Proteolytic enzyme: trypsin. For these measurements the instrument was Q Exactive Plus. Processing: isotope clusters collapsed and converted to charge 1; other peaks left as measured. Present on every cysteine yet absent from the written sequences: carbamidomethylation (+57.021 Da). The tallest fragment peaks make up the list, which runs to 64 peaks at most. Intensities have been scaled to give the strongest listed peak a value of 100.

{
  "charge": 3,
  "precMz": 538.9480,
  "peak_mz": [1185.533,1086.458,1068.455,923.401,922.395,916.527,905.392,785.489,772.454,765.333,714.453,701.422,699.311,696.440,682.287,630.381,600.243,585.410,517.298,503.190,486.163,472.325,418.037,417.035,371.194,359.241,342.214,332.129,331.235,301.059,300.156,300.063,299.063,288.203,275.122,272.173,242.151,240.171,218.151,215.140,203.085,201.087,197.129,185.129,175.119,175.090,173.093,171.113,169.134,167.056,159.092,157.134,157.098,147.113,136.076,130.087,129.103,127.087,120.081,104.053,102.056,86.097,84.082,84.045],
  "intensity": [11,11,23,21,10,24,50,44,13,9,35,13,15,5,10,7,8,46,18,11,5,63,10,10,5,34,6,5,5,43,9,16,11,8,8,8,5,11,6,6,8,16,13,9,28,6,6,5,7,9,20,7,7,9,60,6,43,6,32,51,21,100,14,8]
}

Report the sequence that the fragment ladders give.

Neutral mass 1613.822 Da (precursor m/z 538.9480, 3+).

y ions read from the C-terminal end; the starting point is water plus a proton (19.018):
y1 175.119: +156.101 = R
y2 288.203: +113.084 = L/I
y3 359.241: +71.038 = A
y4 472.325: +113.084 = L/I
y5 585.410: +113.085 = L/I
y6 714.453: +129.043 = E
y7 785.489: +71.036 = A
y8 916.527: +131.038 = M
Last y ion to whole peptide (MH+): 698.30 = an unread stretch

Here is the b series, read from the N-terminus and starting from a proton (1.007):
b? 503.190: +502.183 = an unread stretch
b? 600.243: +97.053 = P
b? 699.311: +99.068 = V

These singly charged ions give only part of the sequence: [502.183 Da]PVMAELLALR. I and L are not distinguished.

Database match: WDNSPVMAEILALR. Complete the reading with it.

WDNS accounts for the 502.183 gap (calc. 502.181).
The whole peptide comes to 1613.824 Da, against 1613.822 measured.

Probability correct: 0.99
Marked peaks: y1 = 175.119 | y2 = 288.203 | y3 = 359.241 | y4 = 472.325 | y5 = 585.410 | y6 = 714.453 | y7 = 785.489 | y8 = 916.527 | b4 = 503.190 | b5 = 600.243 | b6 = 699.311 | y3-NH3 = 342.214 | y6-H2O = 696.440 | b4-NH3 = 486.163 | b6-NH3 = 682.287 | int LA-CO = 157.134 | int PV-CO = 169.134 | int AE-CO = 173.093 | int MA-CO = 175.090 | int LA = 185.129 | int PV = 197.129 | int AE = 201.087 | int MA = 203.085 | int MAE = 332.129 | Imm-E-H2O = 84.045 | Imm-L/I = 86.097 | Imm-E = 102.056 | Imm-M = 104.053 | Imm-W = 159.092